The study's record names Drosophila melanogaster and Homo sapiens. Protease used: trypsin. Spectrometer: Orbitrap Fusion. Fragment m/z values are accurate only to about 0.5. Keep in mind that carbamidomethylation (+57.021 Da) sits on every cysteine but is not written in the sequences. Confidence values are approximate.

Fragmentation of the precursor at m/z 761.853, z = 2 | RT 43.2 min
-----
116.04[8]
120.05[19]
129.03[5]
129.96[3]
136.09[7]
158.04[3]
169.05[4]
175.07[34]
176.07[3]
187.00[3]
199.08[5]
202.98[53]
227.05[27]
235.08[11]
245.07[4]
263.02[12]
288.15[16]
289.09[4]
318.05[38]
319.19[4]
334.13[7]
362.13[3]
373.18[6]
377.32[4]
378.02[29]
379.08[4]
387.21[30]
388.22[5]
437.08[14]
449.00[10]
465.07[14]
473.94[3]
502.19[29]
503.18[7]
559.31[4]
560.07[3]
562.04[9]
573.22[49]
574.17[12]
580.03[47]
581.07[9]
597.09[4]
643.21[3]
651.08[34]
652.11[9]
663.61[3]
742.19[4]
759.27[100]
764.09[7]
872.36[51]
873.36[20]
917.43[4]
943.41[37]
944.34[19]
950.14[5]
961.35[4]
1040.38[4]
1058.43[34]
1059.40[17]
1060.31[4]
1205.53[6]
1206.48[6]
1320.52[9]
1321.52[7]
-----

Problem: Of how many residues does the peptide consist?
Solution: 12 amino acid residues.

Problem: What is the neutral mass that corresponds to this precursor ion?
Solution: Subtract 1.00728 from the m/z and multiply the result by 2: 1521.691 Da.

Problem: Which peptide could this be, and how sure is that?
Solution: (ac)-CDFDALWADVLR [very strong, 99%]

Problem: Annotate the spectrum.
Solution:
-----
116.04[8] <none>
120.05[19] <immonium F>
129.03[5] <none>
129.96[3] <none>
136.09[7] <none>
158.04[3] <y1-NH3+>
169.05[4] <none>
175.07[34] <y1+>
176.07[3] <none>
187.00[3] <none>
199.08[5] <none>
202.98[53] <b1+>
227.05[27] <none>
235.08[11] <none>
245.07[4] <none>
263.02[12] <none>
288.15[16] <y2+>
289.09[4] <none>
318.05[38] <b2+>
319.19[4] <none>
334.13[7] <none>
362.13[3] <none>
373.18[6] <none>
377.32[4] <none>
378.02[29] <none>
379.08[4] <none>
387.21[30] <y3+>
388.22[5] <y3+ isotope>
437.08[14] <a3+>
449.00[10] <none>
465.07[14] <b3+>
473.94[3] <none>
502.19[29] <y4+>
503.18[7] <y4+ isotope>
559.31[4] <none>
560.07[3] <none>
562.04[9] <b4-H2O+>
573.22[49] <y5+>
574.17[12] <y5+ isotope>
580.03[47] <b4+>
581.07[9] <b4+ isotope>
597.09[4] <none>
643.21[3] <none>
651.08[34] <b5+>
652.11[9] <b5+ isotope>
663.61[3] <none>
742.19[4] <y6-NH3+>
759.27[100] <y6+>
764.09[7] <b6+>
872.36[51] <y7+>
873.36[20] <y7+ isotope>
917.43[4] <none>
943.41[37] <y8+>
944.34[19] <y8+ isotope>
950.14[5] <b7+>
961.35[4] <none>
1040.38[4] <y9-H2O+>
1058.43[34] <y9+>
1059.40[17] <y9+ isotope>
1060.31[4] <none>
1205.53[6] <y10+>
1206.48[6] <none>
1320.52[9] <y11+>
1321.52[7] <y11+ isotope>
-----

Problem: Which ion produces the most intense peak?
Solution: At m/z 759.27 the ion is y6+, which denotes the last 6 residues (WADVLR), charge 1+.